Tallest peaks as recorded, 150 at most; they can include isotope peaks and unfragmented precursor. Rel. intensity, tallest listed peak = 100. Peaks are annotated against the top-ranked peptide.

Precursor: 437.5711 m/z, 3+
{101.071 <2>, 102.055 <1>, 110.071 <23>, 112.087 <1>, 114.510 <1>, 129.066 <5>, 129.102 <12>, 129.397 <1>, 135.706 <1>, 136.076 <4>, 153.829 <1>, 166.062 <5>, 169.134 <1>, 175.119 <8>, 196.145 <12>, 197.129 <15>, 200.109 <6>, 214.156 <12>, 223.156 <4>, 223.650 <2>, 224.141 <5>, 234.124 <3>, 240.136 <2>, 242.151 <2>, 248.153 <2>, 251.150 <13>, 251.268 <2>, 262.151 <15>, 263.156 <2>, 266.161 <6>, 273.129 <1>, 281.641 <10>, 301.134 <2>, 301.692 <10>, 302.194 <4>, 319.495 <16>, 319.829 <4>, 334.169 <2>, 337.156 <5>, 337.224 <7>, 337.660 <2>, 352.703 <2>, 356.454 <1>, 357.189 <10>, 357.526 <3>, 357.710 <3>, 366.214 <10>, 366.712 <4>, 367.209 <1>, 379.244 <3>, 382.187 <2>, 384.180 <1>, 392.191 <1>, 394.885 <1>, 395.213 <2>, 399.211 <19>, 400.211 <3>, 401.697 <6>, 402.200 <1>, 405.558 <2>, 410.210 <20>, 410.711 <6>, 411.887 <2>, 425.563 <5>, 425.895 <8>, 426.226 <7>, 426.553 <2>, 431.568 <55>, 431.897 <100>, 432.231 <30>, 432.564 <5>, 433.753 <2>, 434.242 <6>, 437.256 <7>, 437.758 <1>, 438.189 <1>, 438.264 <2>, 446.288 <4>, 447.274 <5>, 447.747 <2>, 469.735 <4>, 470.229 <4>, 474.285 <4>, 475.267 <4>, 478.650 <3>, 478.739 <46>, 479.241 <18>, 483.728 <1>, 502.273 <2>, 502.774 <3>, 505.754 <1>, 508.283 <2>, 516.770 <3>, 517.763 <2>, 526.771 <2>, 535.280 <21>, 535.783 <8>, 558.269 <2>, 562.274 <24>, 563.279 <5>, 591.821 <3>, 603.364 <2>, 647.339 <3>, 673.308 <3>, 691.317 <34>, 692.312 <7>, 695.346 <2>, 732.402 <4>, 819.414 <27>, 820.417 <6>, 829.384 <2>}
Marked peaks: parent-NH3^3+ = 431.90, parent-H2O^3+ = 431.57, y7^2+ = 478.74, y5 = 691.32, parent-NH3^3+ isotope = 432.23, y6 = 819.41, y4 = 562.27, imm. H = 110.07, y8^2+ = 535.28, y6^2+ = 410.21, y3 = 399.21, y7^2+ isotope = 479.24, y7^3+ = 319.50, y2 = 262.15, internal LH = 251.15, a2 = 214.16, b6-H2O^2+ = 366.21, y8^3+ = 357.19, b5-H2O^2+ = 301.69, y4^2+ = 281.64, y8^2+ isotope = 535.78, y1 = 175.12, b3-H2O = 337.22, y3^2+ = 200.11, internal HK = 266.16, y6-NH3^2+ = 401.70, y6 isotope = 820.42, y6^2+ isotope = 410.71, y4 isotope = 563.28, b2-H2O = 224.14, parent-NH3^3+ 2nd isotope = 432.56, y5-H2O^2+ = 337.16, b4-H2O = 474.29, internal LH-CO = 223.16, b5-H2O^2+ isotope = 302.19, y7^3+ isotope = 319.83, b6-H2O^2+ isotope = 366.71, imm. Y = 136.08, y7-NH3^2+ = 470.23, y7-H2O^2+ = 469.74, b4-NH3 = 475.27, b6-NH3 = 732.40, y8^3+ isotope = 357.53, y9^2+ = 591.82, y3 isotope = 400.21, internal LHK = 379.24, b8-NH3^2+ = 516.77, y5-H2O = 673.31, y2 isotope = 263.16, a1 = 101.07, b5-NH3 = 603.36, b7-H2O^2+ = 447.75, internal HKEY = 558.27, y3-NH3 = 382.19, y8-NH3^2+ = 526.77, b2 = 242.15, y5-H2O^2+ isotope = 337.66, y6-NH3^2+ isotope = 402.20, y9^3+ = 394.89, imm. E = 102.06, y4-NH3^2+ = 273.13, imm. R-NH3 = 112.09
Assignment: QILHKEYHSR
Posterior probability: 50%
Next best: QLLHKEYHSR (confidence 50%)
Leucine and isoleucine cannot be told apart here.
Measured neutral mass: 1309.691 Da

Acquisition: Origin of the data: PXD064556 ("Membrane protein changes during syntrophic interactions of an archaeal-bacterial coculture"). The study covers Nitratidesulfovibrio vulgaris str. Hildenborough and Methanococcus maripaludis S2. Experimental condition: treatment: monoculture; material: whole cells; medium: CCMA medium, anaerobic, 37 °C; time: stationary phase. Cleavage enzyme: trypsin. Measured on Orbitrap Exploris 480 (HCD).